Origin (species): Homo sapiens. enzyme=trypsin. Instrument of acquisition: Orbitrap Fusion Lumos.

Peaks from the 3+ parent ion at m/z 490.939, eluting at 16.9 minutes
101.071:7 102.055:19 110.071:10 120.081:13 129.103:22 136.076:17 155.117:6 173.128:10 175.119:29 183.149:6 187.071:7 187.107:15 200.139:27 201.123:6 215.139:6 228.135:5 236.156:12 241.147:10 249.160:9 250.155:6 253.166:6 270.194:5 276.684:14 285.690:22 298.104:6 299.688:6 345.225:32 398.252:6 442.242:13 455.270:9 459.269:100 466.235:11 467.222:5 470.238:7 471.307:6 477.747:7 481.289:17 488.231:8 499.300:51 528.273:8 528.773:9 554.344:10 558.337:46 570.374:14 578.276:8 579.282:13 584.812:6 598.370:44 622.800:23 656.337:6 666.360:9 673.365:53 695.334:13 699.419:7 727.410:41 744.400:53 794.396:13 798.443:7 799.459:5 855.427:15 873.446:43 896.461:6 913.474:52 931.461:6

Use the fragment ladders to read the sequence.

Neutral mass 1469.795 Da (precursor m/z 490.939, 3+).

y series | from C-terminus | start H2O + H+ (19.018):
y1 175.119: +156.101 = R
y3 345.225: +170.106 = a gap, perhaps A + V, or G + L/I
y4 459.269: +114.044 = N
y5 558.337: +99.068 = V
y6 673.365: +115.028 = D
y7 744.400: +71.035 = A
y8 873.446: +129.046 = E
MH+ - last y ion: 597.36 = a gap that this step does not resolve

Starting from a proton (1.007), the b series reads from the N-terminus:
b2 270.194: +269.187 = a gap, perhaps L/I + R
b3 398.252: +128.058 = Q
b4 499.300: +101.048 = T
b5 598.370: +99.070 = V
b6 727.410: +129.040 = E
b7 798.443: +71.033 = A
b8 913.474: +115.031 = D

These steps get as far as (269.187 Da)QTVEADVN(170.106 Da)R, leaving the gaps open.

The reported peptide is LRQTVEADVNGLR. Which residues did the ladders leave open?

- LR: calculated 269.185, observed 269.187
- GL: calculated 170.106, observed 170.106
Whole peptide: calculated 1469.795 Da, measured 1469.795.

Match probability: 99%
Annotation: 101.071: Q immonium | 102.055: E immonium | 173.128: int TV-CO | 175.119: y1 | 187.071: int AD | 201.123: int TV | 241.147: b4-H2O++ | 250.155: b4++ | 253.166: b2-NH3 | 270.194: b2 | 299.688: b5++ | 345.225: y3 | 398.252: b3 | 442.242: y4-NH3 | 459.269: y4 | 471.307: a4 | 481.289: b4-H2O | 499.300: b4 | 528.773: y10-NH3++ | 558.337: y5 | 570.374: a5 | 598.370: b5 | 656.337: y6-NH3 | 673.365: y6 | 699.419: a6 | 727.410: b6 | 744.400: y7 | 798.443: b7 | 855.427: y8-H2O | 873.446: y8 | 913.474: b8